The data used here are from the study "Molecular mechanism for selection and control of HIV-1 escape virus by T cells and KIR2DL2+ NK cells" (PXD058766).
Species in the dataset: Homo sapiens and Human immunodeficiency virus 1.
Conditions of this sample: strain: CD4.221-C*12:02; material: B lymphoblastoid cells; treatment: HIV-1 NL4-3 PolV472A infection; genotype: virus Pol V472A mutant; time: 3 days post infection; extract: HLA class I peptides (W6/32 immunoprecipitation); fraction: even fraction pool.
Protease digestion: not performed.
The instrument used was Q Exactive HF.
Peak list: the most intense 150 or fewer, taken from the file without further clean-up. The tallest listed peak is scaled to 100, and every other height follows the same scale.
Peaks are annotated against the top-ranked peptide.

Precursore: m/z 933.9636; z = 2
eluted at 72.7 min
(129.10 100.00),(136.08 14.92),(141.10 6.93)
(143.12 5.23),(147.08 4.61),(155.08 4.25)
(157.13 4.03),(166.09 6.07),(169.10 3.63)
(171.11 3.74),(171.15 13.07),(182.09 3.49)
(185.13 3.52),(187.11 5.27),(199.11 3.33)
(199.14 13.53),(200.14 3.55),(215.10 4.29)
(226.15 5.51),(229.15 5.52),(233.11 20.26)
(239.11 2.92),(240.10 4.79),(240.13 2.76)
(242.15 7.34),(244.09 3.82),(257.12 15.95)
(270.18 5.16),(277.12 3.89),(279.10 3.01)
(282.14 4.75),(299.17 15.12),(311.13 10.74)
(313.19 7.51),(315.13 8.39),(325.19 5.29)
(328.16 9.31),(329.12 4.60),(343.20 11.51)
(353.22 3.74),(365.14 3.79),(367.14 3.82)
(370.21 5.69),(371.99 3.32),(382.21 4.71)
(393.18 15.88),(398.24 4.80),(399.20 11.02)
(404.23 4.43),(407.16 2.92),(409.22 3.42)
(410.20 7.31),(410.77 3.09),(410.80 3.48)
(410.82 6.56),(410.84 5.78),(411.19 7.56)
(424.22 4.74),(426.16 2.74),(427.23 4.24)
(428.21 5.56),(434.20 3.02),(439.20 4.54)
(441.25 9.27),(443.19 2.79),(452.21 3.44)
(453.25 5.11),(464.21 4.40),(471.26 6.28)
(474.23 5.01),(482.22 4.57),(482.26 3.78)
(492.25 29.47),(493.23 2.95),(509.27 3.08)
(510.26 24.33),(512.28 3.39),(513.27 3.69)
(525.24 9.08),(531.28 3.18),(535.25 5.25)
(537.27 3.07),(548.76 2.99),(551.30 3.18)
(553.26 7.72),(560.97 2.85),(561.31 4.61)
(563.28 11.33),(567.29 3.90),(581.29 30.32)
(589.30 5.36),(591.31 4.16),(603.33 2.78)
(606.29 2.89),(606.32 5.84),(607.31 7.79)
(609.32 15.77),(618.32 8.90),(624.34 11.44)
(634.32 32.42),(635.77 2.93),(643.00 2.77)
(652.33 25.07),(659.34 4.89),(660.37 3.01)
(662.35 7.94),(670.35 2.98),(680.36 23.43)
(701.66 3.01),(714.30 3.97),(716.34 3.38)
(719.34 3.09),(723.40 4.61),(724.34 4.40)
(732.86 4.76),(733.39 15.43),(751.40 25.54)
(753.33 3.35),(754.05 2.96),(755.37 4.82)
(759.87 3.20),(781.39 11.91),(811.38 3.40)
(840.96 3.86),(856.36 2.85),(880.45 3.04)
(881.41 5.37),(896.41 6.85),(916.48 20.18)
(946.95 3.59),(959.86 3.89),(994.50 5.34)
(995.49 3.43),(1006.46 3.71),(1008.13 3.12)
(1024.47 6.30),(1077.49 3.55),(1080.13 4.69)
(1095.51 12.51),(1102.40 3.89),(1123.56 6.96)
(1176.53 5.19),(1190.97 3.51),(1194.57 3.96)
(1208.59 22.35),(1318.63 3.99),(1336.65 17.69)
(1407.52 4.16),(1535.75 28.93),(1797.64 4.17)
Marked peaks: 136.08 -> imm Y, 187.11 -> a2, 215.10 -> b2, 233.11 -> y2, 270.18 -> int AVV, 299.17 -> int QAV, 313.19 -> int QAL, 315.13 -> int DQA, 325.19 -> b3-18, 328.16 -> int QQA, 343.20 -> b3, 370.21 -> int LQQ, 398.24 -> int QAVV, 404.23 -> int KQF, 407.16 -> int YDQ, 426.16 -> int FYD, 427.23 -> int QQAV, 428.21 -> int DQAL, 439.20 -> int QFY, 441.25 -> int QALQ, 453.25 -> b4-18, 471.26 -> b4, 513.27 -> y5-18, 531.28 -> y5, 567.29 -> int KQFY, 618.32 -> b5, 659.34 -> y6, 724.34 -> b12-17^2, 732.86 -> b12^2, 759.87 -> b13-17^2, 781.39 -> b6, 896.41 -> b7, 1006.46 -> b8-18, 1024.47 -> b8, 1077.49 -> b9-18, 1095.51 -> b9, 1208.59 -> b10, 1318.63 -> b11-18, 1336.65 -> b11, 1535.75 -> b13
Top candidate: DVKQFYDQALQQAVVD
Match probability: 99%
Other contenders: nothing close
Formula: C83H127N21O28
Monoisotopic mass: 1865.9159 Da
Matched intensity: 28%
Backbone bonds with an ion: 13 of 15
Species: Homo sapiens
Order taken from the database: D1-V2, V15-D16